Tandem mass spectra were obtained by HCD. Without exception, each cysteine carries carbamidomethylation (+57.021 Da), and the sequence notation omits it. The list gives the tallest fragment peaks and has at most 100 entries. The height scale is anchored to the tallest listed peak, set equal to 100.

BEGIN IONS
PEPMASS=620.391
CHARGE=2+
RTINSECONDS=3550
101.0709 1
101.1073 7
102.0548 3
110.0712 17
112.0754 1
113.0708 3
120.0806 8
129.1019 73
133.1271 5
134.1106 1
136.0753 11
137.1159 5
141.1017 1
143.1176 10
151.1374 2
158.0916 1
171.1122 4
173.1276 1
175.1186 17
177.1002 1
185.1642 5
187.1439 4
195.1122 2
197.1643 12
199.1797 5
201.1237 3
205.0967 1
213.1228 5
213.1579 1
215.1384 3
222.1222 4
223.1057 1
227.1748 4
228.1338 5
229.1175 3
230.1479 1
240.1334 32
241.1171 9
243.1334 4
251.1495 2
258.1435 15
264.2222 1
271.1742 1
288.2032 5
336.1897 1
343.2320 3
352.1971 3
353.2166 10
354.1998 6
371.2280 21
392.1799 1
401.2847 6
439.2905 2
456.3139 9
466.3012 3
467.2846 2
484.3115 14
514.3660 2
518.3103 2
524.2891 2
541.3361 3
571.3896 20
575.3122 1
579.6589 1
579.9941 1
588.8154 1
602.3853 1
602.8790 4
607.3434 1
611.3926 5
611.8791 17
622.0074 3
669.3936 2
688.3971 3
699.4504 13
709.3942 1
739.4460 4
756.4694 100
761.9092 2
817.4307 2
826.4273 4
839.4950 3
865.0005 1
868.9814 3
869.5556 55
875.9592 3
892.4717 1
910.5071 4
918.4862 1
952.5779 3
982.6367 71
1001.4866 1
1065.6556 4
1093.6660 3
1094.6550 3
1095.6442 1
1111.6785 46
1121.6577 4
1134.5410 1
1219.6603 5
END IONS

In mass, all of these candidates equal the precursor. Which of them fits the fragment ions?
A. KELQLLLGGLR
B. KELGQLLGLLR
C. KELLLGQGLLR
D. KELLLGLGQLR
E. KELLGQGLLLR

Chosen: E (KELLGQGLLLR). Matches among the b and y ions: 9 for A, 13 for B, 13 for C, 11 for D and 18 for E.

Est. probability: 99%
Ions assigned: 175.1186 is y1 +R | 288.2032 is y2 +L | 401.2847 is y3 +L | 514.3660 is y4 +L | 571.3896 is y5 +G | 699.4504 is y6 +Q | 756.4694 is y7 +G | 869.5556 is y8 +L | 982.6367 is y9 +L | 1111.6785 is y10 +E | 258.1435 is b2 +KE | 371.2280 is b3 +L | 484.3115 is b4 +L | 541.3361 is b5 +G | 669.3936 is b6 +Q | 839.4950 is b8 +GL | 952.5779 is b9 +L | 1065.6556 is b10 +L | 158.0916 is y1-NH3 | 739.4460 is y7-NH3 | 1093.6660 is y10-H2O | 1094.6550 is y10-NH3 | 240.1334 is b2-H2O | 241.1171 is b2-NH3 | 353.2166 is b3-H2O | 354.1998 is b3-NH3 | 466.3012 is b4-H2O | 467.2846 is b4-NH3 | 101.1073 is a1 | 230.1479 is a2 | 343.2320 is a3 | 456.3139 is a4 | 611.3926 is precursor-H2O++ | 611.8791 is precursor-NH3++ | 143.1176 is internal LG-CO | 171.1122 is internal LG | 199.1797 is internal LL-CO | 215.1384 is internal EL-CO | 227.1748 is internal LL | 243.1334 is internal EL | 101.0709 is Q immonium | 102.0548 is E immonium